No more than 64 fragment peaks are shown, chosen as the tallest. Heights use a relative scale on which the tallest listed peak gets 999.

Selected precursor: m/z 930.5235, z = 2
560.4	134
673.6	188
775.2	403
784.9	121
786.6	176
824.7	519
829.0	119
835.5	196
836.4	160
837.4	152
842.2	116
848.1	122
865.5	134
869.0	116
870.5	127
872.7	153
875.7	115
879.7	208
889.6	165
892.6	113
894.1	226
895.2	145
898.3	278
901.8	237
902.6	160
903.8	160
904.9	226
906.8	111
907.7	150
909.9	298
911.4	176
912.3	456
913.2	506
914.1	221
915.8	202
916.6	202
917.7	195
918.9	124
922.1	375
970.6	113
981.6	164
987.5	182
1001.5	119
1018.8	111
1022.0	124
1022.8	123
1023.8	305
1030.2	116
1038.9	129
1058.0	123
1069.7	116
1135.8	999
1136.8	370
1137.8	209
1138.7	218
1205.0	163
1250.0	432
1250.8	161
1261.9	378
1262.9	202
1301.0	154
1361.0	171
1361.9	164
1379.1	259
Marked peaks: y5 560.4; y6 673.6; y14(2+) 775.2; y7 786.6; y15(2+) 824.7; y8 901.8; y8 iso1 902.6; y9 1038.9; y10 1135.8; y10 iso1 1136.8; y11 1250.0; y11 iso1 1250.8; b12 1301.0; y12 1379.1
Possible peptides:
1. VIVGIENPHDIIVQSAR	99%
Calculated mass: 1859.0265 Da; Protein match: 40S ribosomal protein SA (SELMODRAFT_36118, D8R6P7); Location: 58-74; Neutral mass: 1859.032 Da; Stretches of unproven order: V1-I2, G4-I5, V13-R17

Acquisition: Sample origin: Selaginella moellendorffii. Recorded for this sample: run type: fraction series; material: green tissue; extract: native protein extract, size exclusion chromatography; fraction: SEC fraction 04. Proteins were cut into peptides with trypsin. Data were collected on Orbitrap Fusion Lumos. Expect fragment mass errors of up to 0.5 m/z.